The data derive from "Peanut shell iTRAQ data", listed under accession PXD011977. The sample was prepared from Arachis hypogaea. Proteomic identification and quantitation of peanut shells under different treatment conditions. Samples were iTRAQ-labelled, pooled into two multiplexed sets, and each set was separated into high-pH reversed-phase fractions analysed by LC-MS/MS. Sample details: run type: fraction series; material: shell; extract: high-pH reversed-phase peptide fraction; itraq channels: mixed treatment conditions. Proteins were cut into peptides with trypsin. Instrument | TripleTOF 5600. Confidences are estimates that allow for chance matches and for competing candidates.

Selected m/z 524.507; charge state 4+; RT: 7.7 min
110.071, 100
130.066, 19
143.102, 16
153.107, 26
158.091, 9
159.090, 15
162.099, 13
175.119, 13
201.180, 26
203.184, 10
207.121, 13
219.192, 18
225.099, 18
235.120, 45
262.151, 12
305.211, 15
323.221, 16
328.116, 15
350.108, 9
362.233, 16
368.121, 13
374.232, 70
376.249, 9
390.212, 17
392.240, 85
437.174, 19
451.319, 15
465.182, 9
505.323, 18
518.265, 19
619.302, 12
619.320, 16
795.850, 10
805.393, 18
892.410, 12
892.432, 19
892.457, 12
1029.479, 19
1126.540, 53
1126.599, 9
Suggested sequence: [+304.2054]-SLPDDHPHSWTQQSR
Confidence in the match: confident, 99%
Mods: an iTRAQ 8-plex tag on the N-terminus
Monoisotopic mass: 2094.0186 Da
Explained intensity: 62%
Backbone bonds with an ion: 11 of 14
Stretches of unproven order: P3-H6
Peak labels: y1 at 175.119, y2 at 262.151, y3 at 390.212, y4 at 518.265, y5 at 619.320, y6 at 805.393, y7 at 892.432, y8 at 1029.479, y9 at 1126.540, y13^2+ at 795.850, b1 at 392.240, b2 at 505.323, y1-17 at 158.091, internal-HP-28 at 207.121, internal-HS at 225.099, internal-HP at 235.120, internal-PDD at 328.116, internal-DDH at 368.121, imm(H) at 110.071, imm(W) at 159.090, tag ion at 305.211